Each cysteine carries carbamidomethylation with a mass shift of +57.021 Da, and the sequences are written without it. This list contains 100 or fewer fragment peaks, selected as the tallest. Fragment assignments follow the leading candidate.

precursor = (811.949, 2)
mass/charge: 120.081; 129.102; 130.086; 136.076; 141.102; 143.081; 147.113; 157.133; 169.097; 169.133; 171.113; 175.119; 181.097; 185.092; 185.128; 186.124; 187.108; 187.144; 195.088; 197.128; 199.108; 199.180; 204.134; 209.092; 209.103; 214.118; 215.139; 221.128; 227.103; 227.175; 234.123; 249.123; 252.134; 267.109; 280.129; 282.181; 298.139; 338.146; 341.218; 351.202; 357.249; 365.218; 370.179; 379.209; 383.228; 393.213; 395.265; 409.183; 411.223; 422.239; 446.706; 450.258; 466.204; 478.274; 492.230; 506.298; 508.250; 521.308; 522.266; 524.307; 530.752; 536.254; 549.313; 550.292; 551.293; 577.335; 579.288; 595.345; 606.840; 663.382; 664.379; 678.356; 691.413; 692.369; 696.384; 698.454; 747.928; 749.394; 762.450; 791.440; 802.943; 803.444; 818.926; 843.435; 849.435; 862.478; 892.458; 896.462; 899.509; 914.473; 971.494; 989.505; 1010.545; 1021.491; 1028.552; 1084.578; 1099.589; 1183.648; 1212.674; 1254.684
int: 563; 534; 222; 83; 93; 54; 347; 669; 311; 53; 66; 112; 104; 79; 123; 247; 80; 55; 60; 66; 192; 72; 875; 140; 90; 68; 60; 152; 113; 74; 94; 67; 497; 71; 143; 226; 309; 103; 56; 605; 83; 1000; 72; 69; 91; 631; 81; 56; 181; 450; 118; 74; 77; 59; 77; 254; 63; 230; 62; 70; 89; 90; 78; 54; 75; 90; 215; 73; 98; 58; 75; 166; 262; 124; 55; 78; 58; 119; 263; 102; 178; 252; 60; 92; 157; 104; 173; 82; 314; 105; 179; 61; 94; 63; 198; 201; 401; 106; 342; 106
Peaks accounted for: 147.11 [y1] | 204.13 [y2] | 351.20 [y3] | 422.24 [y4] | 521.31 [y5] | 691.41 [y7] | 762.45 [y8] | 899.51 [y9] | 450.26 [y9++] | 1028.55 [y10] | 1099.59 [y11] | 550.29 [y11++] | 1212.67 [y12] | 606.84 [y12++] | 663.38 [y13++] | 227.10 [b2] | 298.14 [b3] | 411.22 [b4] | 524.31 [b5] | 595.35 [b6] | 989.51 [b10] | 129.10 [y1-H2O] | 130.09 [y1-NH3] | 186.12 [y2-H2O] | 187.11 [y2-NH3] | 1010.55 [y10-H2O] | 209.09 [b2-H2O] | 280.13 [b3-H2O] | 393.21 [b4-H2O] | 506.30 [b5-H2O] | 577.34 [b6-H2O] | 843.44 [b8-H2O] | 914.47 [b9-H2O] | 971.49 [b10-H2O] | 1084.58 [b11-H2O] | 1183.65 [b12-H2O] | 1254.68 [b13-H2O] | 199.11 [a2] | 383.23 [a4] | 802.94 [precursor-H2O++] | 141.10 [internal PA-CO] | 157.13 [internal AI-CO] | 169.10 [internal PA] | 171.11 [internal GI] | 185.13 [internal AI] | 199.18 [internal IL-CO] | 209.10 [internal HA] | 227.18 [internal IL] | 267.11 [internal EH] | 282.18 [internal PAI] | 338.15 [internal AEH] | 341.22 [internal AGIV] | 379.21 [internal HAGI] | 395.27 [internal PAIL] | 409.18 [internal AEHA] | 120.08 [imm. F] | 803.44 [precursor-H2O++ M+1]
Candidates, best first:
  EPAILAEHAGIVAFGK: 99%
Modifications: none; Monoisotopic mass: 1621.8828 Da; Matched intensity: 70%; Cleavages seen: 14 of 15; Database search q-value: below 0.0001; Protein's organism: Aliivibrio salmonicida; Stretches of unproven order: E1-P2

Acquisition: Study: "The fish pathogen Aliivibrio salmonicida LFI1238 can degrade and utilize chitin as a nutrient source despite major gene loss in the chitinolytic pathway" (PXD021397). The sample was prepared from Aliivibrio salmonicida LFI1238. Sample details: strain: LFI1238; medium: minimal medium with 1% beta-chitin as sole carbon source; time: mid-exponential phase. The digest was prepared with trypsin. Recorded with HCD fragmentation (instrument: Q Exactive).